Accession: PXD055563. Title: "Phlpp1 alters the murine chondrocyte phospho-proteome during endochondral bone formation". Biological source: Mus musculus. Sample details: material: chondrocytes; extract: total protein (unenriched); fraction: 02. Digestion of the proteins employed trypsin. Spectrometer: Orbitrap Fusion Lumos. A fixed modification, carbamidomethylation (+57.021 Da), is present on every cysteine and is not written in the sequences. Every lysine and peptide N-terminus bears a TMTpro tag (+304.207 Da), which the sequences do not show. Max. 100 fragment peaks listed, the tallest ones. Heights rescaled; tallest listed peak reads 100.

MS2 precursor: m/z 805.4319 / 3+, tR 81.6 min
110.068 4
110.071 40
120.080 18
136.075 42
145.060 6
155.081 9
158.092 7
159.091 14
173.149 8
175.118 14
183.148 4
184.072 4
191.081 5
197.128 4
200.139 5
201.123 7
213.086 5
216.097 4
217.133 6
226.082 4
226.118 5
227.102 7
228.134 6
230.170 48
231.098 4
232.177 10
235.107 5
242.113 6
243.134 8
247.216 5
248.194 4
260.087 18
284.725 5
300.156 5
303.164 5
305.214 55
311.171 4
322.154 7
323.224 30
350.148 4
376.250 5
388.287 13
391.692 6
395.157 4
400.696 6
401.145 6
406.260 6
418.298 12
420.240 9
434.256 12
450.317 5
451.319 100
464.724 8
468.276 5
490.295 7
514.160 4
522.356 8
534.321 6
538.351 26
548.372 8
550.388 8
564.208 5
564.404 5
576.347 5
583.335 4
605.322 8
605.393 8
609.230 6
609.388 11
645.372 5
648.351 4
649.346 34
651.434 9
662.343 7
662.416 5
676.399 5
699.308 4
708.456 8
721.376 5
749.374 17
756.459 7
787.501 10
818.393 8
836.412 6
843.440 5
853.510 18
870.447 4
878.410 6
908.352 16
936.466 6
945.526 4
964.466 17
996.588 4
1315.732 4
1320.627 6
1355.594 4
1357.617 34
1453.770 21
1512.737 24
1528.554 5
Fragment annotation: immonium F (120.080); DGS internal (260.087); intact tag (305.214); y1 (451.319); b2 (490.295); y2 (522.356); b3 (605.322); y3 (609.388); b4 (662.343); a5 (721.376); b5 (749.374); y4 (756.459); b6-H2O (818.393); b6 (836.412); y5 (853.510); a7 (936.466); b7 (964.466); b10 (1320.627)
Peptide candidates: {"GQDGSSQIENIQPFSAK": "99%"}
Modifications: only the fixed ones; Calculated mass: 2413.2734 Da; Species: Mus musculus; Stretches of unproven order: G1-Q2, I8-N10, I11-Q12